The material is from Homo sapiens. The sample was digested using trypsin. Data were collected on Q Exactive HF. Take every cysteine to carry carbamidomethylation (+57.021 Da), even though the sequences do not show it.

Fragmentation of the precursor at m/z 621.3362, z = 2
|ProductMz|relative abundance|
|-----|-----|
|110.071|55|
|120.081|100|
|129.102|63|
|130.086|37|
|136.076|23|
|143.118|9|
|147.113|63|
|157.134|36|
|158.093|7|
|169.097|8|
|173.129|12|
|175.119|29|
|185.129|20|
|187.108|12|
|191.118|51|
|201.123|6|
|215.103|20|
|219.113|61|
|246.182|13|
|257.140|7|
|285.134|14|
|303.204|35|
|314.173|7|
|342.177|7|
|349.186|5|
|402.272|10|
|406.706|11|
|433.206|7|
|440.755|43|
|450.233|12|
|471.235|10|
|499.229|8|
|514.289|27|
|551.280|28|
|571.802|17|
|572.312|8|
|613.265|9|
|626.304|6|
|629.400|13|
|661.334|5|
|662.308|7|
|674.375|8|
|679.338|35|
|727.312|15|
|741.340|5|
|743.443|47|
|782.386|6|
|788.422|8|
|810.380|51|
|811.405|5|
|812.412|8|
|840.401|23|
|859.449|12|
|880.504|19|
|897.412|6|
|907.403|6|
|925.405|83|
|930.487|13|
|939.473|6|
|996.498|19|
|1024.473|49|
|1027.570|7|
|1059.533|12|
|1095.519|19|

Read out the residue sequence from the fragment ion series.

The precursor is at m/z 621.3362, its charge is 2+, and its neutral mass is 1240.658 Da.

We read the y series from the C-terminus, starting from water plus a proton (19.018):
y1 147.113: +128.095 = K
y2 246.182: +99.069 = V
y3 303.204: +57.022 = G
y4 402.272: +99.068 = V
y6 629.400: +227.128 = tentatively A + R, or L/I + N, or Q + V, order unknown
y7 743.443: +114.043 = N
y8 880.504: +137.061 = H
y9 1027.570: +147.066 = F
Whole peptide (MH+) minus the last y ion: 214.10 = tentatively D + V, order unknown

b ladder, starting at 1.007 for a proton, read from the N-terminus:
b2 215.103: +214.096 = tentatively D + V, order unknown
b4 499.229: +284.126 = tentatively F + H, order unknown
b6 727.312: +228.083 = tentatively M + P, or N + N, order unknown
b7 840.401: +113.089 = L/I
b8 939.473: +99.072 = V
b9 996.498: +57.025 = G
Whole peptide (MH+, less water) minus the last b ion: 227.16 = tentatively A + R, or K + V, order unknown

The complement of y 629.400 lies 114.04 from b 727.312: N

So far the sequence reads [214.096 Da]FHNNLVGVK, with masses in place of the unread parts. Read L as L or I.

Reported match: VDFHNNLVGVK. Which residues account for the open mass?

Gap 214.096 -> VD (214.095)
Peptide mass: 1240.656 Da (calculated).

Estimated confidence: 0.99
Explained peaks:
  110.07 immonium H
  120.08 immonium F
  129.10 y1-H2O+
  130.09 y1-NH3+
  147.11 y1+
  187.11 a2+
  215.10 b2+
  246.18 y2+
  257.14 int(FH-CO)
  285.13 int(FH)
  303.20 y3+
  342.18 int(NNL)
  402.27 y4+
  440.76 y8++
  471.24 a4+
  499.23 b4+
  514.29 y9++
  571.80 y10++
  629.40 y6+
  727.31 b6+
  743.44 y7+
  812.41 a7+
  840.40 b7+
  880.50 y8+
  939.47 b8+
  996.50 b9+
  1027.57 y9+